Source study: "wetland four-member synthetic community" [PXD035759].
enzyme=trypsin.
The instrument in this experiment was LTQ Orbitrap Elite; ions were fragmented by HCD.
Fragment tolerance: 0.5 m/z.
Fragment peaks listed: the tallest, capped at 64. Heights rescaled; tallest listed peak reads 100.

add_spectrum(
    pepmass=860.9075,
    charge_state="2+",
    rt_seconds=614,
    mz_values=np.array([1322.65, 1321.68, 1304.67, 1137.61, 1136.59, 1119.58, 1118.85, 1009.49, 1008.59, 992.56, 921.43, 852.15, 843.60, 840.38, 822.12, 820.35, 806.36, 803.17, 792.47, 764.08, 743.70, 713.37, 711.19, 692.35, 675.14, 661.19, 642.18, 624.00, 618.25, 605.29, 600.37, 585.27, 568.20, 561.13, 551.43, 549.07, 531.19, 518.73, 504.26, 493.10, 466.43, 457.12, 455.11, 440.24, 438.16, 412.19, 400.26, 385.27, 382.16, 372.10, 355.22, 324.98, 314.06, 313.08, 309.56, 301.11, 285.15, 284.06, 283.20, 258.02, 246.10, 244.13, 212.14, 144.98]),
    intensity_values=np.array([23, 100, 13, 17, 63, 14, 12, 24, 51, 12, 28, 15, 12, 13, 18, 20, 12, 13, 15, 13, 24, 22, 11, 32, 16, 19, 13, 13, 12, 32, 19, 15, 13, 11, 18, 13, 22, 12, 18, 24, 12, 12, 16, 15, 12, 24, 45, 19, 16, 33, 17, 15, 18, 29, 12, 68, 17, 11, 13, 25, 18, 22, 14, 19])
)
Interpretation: DGQVGQQSTQSTTQQK
ID confidence: 0.99
Lower-ranked matches: n/a
Elemental formula: C67H113N23O30; Theoretical neutral mass: 1719.8024 Da; Explained intensity: 55%; Bonds covered: 10 of 15; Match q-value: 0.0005; Precursor neutral mass: 1719.800 Da
Assigned peaks: [(144.98, "a2+"), (283.20, "b3-H2O+"), (301.11, "b3+"), (372.10, "a4+"), (382.16, "b4-H2O+"), (385.27, "y3-H2O+"), (400.26, "b4+"), (440.24, "b5-NH3+"), (457.12, "b5+"), (504.26, "y4+"), (568.20, "b6-NH3+"), (585.27, "b6+"), (605.29, "y5+"), (692.35, "y6+"), (713.37, "b7+"), (820.35, "y7+"), (852.15, "parent-H2O++"), (921.43, "y8+"), (1008.59, "y9+"), (1009.49, "y9+ M+1"), (1119.58, "y10-NH3+"), (1136.59, "y10+"), (1137.61, "y10+ M+1"), (1304.67, "y12-NH3+"), (1321.68, "y12+"), (1322.65, "y12+ M+1")]